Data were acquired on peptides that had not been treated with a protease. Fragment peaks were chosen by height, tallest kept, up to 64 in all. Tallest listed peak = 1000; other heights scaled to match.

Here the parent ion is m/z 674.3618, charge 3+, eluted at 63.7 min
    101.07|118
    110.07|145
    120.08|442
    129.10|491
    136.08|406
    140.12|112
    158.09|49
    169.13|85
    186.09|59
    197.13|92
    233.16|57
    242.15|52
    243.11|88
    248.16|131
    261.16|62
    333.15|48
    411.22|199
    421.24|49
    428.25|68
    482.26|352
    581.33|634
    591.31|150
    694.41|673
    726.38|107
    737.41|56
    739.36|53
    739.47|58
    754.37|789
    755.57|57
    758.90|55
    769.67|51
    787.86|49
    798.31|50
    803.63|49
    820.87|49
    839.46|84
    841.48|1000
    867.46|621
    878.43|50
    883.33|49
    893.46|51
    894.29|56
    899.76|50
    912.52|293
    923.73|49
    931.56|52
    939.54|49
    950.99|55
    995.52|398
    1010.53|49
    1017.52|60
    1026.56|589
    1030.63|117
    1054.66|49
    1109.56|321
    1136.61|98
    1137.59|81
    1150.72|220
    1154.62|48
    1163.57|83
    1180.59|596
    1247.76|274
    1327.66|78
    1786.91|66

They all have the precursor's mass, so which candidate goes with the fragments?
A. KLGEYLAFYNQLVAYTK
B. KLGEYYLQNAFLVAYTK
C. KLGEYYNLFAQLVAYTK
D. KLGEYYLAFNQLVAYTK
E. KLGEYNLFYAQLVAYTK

The peptide is KLGEYYLQNAFLVAYTK (B).

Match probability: 99%
Peak assignments: 101.07 immonium Q; 120.08 immonium F; 129.10 y1-H2O+; 136.08 immonium Y; 158.09 NA-CO internal; 186.09 NA internal; 233.16 FL-CO internal; 242.15 LQ internal; 243.11 QN internal; 248.16 y2+; 261.16 FL internal; 333.15 NAF internal; 411.22 y3+; 421.24 y7++; 428.25 b4+; 482.26 y4+; 581.33 y5+; 591.31 b5+; 694.41 y6+; 726.38 a6+; 754.37 b6+; 839.46 a7+; 841.48 y7+; 867.46 b7+; 912.52 y8+; 995.52 b8+; 1026.56 y9+; 1109.56 b9+; 1136.61 y10-H2O+; 1137.59 y10-NH3+; 1154.62 y10+; 1163.57 b10-NH3+; 1180.59 b10+; 1327.66 b11+